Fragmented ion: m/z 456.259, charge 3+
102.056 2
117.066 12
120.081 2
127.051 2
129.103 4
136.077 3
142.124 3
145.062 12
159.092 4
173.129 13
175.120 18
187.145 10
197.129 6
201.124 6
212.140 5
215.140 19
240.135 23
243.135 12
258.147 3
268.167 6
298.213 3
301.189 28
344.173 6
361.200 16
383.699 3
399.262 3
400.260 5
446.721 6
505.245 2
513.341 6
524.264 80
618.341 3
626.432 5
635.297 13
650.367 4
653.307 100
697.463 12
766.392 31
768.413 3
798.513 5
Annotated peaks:
y1 +R 175.120
y5 650.367
b4 505.245
b5 +L 618.341
imm F 120.081
imm Y 136.077
Peptide call: YRGQLVQVFTR 90%
Modified residues: none; Formula: C62H99N19O16; Calculated mass: 1365.7517 Da; Bond coverage: 4 of 10; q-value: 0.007; Species: Acididesulfobacillus acetoxydans; Residues whose order the peaks leave open: Y1-Q4, Q7-T10
Probable co-eluting peptide: GSLEYWR [z=2] - b2 145.062, b3 258.147, y2 361.200, y3 524.264, y4 653.307, y5 766.392

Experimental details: Sample species: Acididesulfobacillus acetoxydans. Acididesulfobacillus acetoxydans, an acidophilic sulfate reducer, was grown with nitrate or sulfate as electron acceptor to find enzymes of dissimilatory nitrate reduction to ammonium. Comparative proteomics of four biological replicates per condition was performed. Sample details: strain: DSM 29876; material: cells; medium: anoxic basal medium with glycerol and yeast extract; time: mid-exponential phase; treatment: nitrate as electron acceptor (20 mM nitrate). Enzymatic digestion was performed using trypsin. MS2 spectra: HCD, acquired on Orbitrap Exploris 480.